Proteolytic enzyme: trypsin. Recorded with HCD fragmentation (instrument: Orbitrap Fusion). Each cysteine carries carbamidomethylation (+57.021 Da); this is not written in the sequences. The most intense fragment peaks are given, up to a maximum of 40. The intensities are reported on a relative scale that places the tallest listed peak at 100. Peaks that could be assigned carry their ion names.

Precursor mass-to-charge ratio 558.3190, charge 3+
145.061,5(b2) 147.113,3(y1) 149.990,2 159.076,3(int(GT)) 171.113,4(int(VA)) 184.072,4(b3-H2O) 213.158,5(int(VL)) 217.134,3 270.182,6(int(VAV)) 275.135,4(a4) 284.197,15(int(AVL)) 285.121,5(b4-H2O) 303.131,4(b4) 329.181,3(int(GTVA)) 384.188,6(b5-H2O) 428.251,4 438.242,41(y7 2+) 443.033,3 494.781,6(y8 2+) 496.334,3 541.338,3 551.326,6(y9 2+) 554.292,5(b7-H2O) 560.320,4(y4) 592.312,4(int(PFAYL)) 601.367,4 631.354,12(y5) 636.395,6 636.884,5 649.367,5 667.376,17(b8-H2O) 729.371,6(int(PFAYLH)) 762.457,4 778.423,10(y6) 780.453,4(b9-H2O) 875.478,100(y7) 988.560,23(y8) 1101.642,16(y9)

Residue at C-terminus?
Lysine, i.e. K.

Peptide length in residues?
16 residues.

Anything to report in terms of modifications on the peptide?
No, there is none to report.

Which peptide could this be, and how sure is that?
GSGTVAVLLPFAYLHK [very high]